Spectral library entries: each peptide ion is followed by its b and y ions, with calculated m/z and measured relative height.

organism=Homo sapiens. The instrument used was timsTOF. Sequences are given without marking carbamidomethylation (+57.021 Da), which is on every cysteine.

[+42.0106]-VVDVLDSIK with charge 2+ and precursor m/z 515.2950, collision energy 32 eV
241.155 | 48 b2;
347.229 | 63 y3;
356.182 | 30 b3;
455.250 | 56 b4;
462.256 | 58 y4;
575.340 | 49 y5;
674.408 | 36 y6;
789.435 | 100 y7;
888.504 | 47 y8

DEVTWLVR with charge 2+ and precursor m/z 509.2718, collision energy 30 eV
245.077 | 46 b2;
274.187 | 51 y2;
344.145 | 31 b3;
387.271 | 76 y3;
445.193 | 36 b4;
573.351 | 93 y4;
674.398 | 100 y5;
744.356 | 42 b6;
773.467 | 80 y6;
902.509 | 20 y7

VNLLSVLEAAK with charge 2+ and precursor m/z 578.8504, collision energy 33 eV
214.119 | 40 b2;
289.187 | 36 y3;
327.203 | 53 b3;
418.230 | 26 y4;
440.287 | 15 b4;
531.314 | 67 y5;
630.382 | 52 y6;
717.414 | 100 y7;
739.471 | 24 b7;
830.498 | 69 y8;
943.582 | 45 y9;
1057.625 | 20 y10